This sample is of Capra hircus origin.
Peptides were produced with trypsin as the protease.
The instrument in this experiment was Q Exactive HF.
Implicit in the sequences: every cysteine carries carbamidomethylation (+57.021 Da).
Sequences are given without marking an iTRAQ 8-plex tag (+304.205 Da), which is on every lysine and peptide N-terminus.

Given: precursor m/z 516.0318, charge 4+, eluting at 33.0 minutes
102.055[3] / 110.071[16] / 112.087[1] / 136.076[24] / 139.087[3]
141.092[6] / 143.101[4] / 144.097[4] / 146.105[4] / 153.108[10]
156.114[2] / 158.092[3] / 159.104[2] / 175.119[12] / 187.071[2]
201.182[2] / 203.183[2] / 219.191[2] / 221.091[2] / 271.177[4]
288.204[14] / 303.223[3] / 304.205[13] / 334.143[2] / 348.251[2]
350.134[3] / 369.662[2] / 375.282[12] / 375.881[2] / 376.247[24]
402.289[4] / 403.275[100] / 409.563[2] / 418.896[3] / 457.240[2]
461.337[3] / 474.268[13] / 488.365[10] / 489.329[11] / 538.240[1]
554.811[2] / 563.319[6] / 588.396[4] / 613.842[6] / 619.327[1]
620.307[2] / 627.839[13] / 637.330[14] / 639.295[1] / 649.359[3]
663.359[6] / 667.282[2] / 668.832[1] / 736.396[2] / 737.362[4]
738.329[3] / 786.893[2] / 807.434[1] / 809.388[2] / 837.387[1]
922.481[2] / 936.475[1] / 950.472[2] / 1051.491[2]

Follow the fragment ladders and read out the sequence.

In neutral form, the 4+ precursor at m/z 516.0318 has a mass of 2060.098 Da.

y-ion ladder, read starting at the C-terminus, from H2O plus a proton (19.018):
y1 175.119: +156.101 = R
y2 288.204: +113.085 = L/I
y? 474.268: +186.064 = a gap that could be W, or A + D, or E + G
y? 637.330: +163.062 = Y
y? 736.396: +99.066 = V
y? 807.434: +71.038 = A
y? 936.475: +129.041 = E
y? 1051.491: +115.016 = D
Interval from the last y ion to the full peptide (MH+): 1009.61 = an unassigned stretch

Start at 1.007 (a proton) and follow the b series from the N-terminus:
b1 376.247: +375.240 = A with the terminal +304.21
b2 489.329: +113.082 = L/I
b3 588.396: +99.067 = V

Joining the ladders at b 588.396 and y 1051.491: 422.23 = an unassigned stretch

What the steps support is ALV<gap 422.23>DEAVY<gap 186.064>LR; they leave the rest open. Read L as L or I.

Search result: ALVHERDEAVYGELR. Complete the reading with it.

Gap 422.23 -> HER (422.203)
Gap 186.064 -> GE (186.064)
Whole peptide: calculated 2060.096 Da, measured 2060.098.

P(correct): 0.99
Explained peaks:
imm. E: 102.055
imm. H: 110.071
imm. R-NH3: 112.087
imm. Y: 136.076
y1-NH3: 158.092
y1: 175.119
internal GE: 187.071
internal YG: 221.091
y2-NH3: 271.177
y2: 288.204
a1: 348.251
internal YGE: 350.134
b7 3+: 375.881
b1: 376.247
b8 3+: 418.896
y4-NH3: 457.240
a2: 461.337
y4: 474.268
b2: 489.329
internal HERD: 538.240
b7-NH3 2+: 554.811
b7 2+: 563.319
b3: 588.396
y5-H2O: 619.327
y5-NH3: 620.307
b8 2+: 627.839
y5: 637.330
b9 2+: 663.359
y11 2+: 668.832
y6: 736.396
y12 2+: 737.362
y13 2+: 786.893
y7: 807.434
y8: 936.475
y9: 1051.491